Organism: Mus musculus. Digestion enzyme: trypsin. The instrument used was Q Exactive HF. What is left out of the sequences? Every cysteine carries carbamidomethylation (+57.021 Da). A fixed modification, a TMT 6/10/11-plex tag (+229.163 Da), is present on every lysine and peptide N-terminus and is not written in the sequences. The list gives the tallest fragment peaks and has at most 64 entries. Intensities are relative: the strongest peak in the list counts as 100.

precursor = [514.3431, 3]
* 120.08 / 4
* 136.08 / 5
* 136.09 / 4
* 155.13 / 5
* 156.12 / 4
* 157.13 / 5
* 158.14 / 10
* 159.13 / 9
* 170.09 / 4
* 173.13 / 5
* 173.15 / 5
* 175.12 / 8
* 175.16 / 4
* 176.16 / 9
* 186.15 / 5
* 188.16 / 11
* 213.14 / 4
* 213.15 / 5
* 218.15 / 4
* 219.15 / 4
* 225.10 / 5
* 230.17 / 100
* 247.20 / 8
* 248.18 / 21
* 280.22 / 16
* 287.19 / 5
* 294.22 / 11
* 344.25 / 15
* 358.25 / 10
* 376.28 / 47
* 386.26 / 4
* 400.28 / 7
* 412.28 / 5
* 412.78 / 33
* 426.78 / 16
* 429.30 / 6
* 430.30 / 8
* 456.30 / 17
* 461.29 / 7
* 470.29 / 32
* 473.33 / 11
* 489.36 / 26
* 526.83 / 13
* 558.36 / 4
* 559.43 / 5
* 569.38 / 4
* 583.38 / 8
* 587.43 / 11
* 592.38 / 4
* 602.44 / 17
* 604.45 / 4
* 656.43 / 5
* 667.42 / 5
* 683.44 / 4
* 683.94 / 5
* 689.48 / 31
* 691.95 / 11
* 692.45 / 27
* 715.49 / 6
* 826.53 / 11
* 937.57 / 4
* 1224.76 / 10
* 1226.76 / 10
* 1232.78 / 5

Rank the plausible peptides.
KQHSLLK
Confidence: 99%

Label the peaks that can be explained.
{"intact tag": 230.17, "b1++": 294.22, "b2++": 358.25, "y1": 376.28, "b3++": 426.78, "b4-H2O++": 461.29, "b4++": 470.29, "y2": 489.36, "b5++": 526.83, "a1": 559.43, "b6++": 583.38, "b1": 587.43, "y3": 602.44, "y4": 689.48, "b2": 715.49, "y5": 826.53, "y6-NH3": 937.57}

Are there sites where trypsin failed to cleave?
Number missed: 1, directly after K1.

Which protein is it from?
Small ribosomal subunit protein uS19 (Rps15, P62843), residues 52 to 58.

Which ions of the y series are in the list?
y1, y2, y3, y4 and y5.